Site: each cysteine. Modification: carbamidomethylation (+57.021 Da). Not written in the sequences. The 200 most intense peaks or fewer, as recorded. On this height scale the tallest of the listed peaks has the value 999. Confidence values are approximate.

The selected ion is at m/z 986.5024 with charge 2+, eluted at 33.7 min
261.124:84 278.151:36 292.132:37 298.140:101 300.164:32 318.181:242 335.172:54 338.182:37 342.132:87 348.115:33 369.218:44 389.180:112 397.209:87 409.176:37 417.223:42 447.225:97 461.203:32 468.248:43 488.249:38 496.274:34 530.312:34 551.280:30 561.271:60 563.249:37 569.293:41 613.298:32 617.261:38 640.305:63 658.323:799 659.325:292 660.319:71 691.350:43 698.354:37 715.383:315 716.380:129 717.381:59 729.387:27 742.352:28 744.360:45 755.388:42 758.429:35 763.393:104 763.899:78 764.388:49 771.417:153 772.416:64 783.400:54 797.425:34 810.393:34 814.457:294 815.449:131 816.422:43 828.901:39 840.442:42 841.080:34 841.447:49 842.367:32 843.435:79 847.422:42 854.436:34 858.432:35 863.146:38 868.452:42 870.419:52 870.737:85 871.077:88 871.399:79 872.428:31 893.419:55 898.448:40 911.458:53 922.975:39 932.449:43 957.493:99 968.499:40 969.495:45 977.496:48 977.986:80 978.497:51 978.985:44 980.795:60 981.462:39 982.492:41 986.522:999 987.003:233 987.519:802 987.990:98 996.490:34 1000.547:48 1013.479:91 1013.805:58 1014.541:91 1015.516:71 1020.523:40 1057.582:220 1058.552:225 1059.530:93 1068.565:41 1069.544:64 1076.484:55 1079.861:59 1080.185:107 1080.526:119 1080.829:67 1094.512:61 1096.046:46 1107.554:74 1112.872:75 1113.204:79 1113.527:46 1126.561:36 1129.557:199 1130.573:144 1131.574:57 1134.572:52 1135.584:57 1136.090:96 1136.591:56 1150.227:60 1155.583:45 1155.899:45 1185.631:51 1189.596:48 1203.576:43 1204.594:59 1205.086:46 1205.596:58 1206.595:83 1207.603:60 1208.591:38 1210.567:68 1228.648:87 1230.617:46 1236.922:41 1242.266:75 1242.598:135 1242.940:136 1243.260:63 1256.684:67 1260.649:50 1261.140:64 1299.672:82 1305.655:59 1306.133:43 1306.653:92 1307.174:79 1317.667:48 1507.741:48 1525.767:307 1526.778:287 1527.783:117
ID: AFVEPEAVATWLPPEGMK
Assignment confidence: very strong, 99%
Modified residues: none; Monoisotopic mass: 1970.9812 Da; Intensity explained: 37%; Protein: Aha1 domain family protein (MXAN_3391, Q1D6Y5); Location: 28-45; Organism: Myxococcus xanthus; Order not shown by the fragments: A1-V3, P5-E6, P14-E15, M17-K18
Ions assigned:
- 261.124: y2-NH3
- 278.151: y2
- 298.140: internal-PEA
- 318.181: b3
- 335.172: y3
- 397.209: internal-PEAV
- 447.225: b4
- 468.248: internal-PEAVA
- 561.271: y5
- 569.293: internal-PEAVAT
- 640.305: y6-H2O
- 658.323: y6
- 659.325: y6 isotope
- 744.360: b7
- 763.393: y14++
- 763.899: y14++ isotope
- 771.417: y7
- 772.416: y7 isotope
- 843.435: b8
- 868.452: y16-H2O++
- 957.493: y8
- 977.496: precursor-H2O++
- 977.986: precursor-NH3++
- 987.519: a10
- 1015.516: b10
- 1058.552: y9
- 1129.557: y10
- 1228.648: y11
- 1299.672: y12
- 1507.741: y14-H2O
- 1525.767: y14
- 1526.778: y14 isotope
- 1527.783: y14 2nd isotope

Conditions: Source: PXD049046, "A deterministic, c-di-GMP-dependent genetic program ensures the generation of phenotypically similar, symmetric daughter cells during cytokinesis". Taxonomy: Myxococcus xanthus. The sample: material: cells; treatment: biotin 100 µM and cephalexin 35 µg/ml; time: 4 h; medium: 1% CTT liquid medium; extract: streptavidin enrichment of biotinylated proteins, on-bead tryptic digest. The protease here was trypsin. Instrument: Orbitrap Exploris 480, HCD.